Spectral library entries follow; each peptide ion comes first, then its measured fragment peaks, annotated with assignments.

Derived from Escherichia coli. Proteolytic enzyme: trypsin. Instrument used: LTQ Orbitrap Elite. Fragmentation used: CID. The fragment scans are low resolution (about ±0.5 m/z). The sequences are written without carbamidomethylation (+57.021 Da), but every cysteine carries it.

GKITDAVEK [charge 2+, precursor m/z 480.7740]
[
(169.06, 12) b_2-17
(185.97, 72) b_2
(226.95, 16)
(270.07, 10)
(274.10, 8)
(275.97, 12) y_2
(281.04, 26) b_3-18 or y_5^2
(299.08, 30) b_3
(378.85, 13)
(382.33, 10)
(400.11, 9) b_4
(443.64, 25)
(444.66, 10)
(446.17, 37) y_4
(450.37, 11)
(457.06, 10)
(461.46, 7)
(462.29, 15)
(463.30, 12)
(464.70, 9)
(465.81, 17)
(470.71, 37)
(471.59, 34)
(472.28, 15)
(515.18, 23) b_5
(561.19, 17) y_5
(586.18, 12) b_6
(600.36, 12)
(644.23, 9) y_6-18
(662.21, 80) y_6
(663.32, 19) y_6+i
(671.29, 15)
(672.29, 24)
(673.22, 7)
(685.41, 9) b_7
(715.23, 10)
(739.38, 7)
(775.30, 100) y_7
(776.29, 28) y_7+i
(814.25, 8) b_8
]
Probability correct: 99%

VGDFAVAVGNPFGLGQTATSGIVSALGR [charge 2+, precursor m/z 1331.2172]
[
(503.36, 20) y_5
(561.36, 14)
(585.38, 11)
(589.27, 19) b_6
(602.21, 26) y_6
(603.36, 15)
(660.27, 30) b_7
(716.05, 11) y_15^2
(759.43, 14) b_8
(772.37, 24) y_8
(859.36, 22) y_9
(860.53, 11) y_9+i
(913.35, 11) b_10-17
(930.52, 11) b_10
(941.63, 13)
(960.51, 32) y_10
(1031.47, 20) y_11
(1132.59, 45) y_12
(1133.74, 15) y_12+i
(1157.44, 11) b_12-17
(1260.55, 30) y_13
(1261.58, 17) y_13+i
(1299.94, 12)
(1317.65, 100) y_14
(1318.65, 65) y_14+i
(1430.68, 27) y_15
(1431.61, 14) y_15+i
(1487.70, 48) y_16
(1488.72, 36) y_16+i
(1529.96, 18)
(1715.16, 13)
(1731.77, 72) y_18
(1732.87, 99)
(1733.92, 27)
(1734.86, 11)
(1845.69, 16)
(1846.89, 31)
(1902.81, 64) y_20
(1903.78, 82) y_20+i
(1904.82, 28)
]
Probability correct: 99%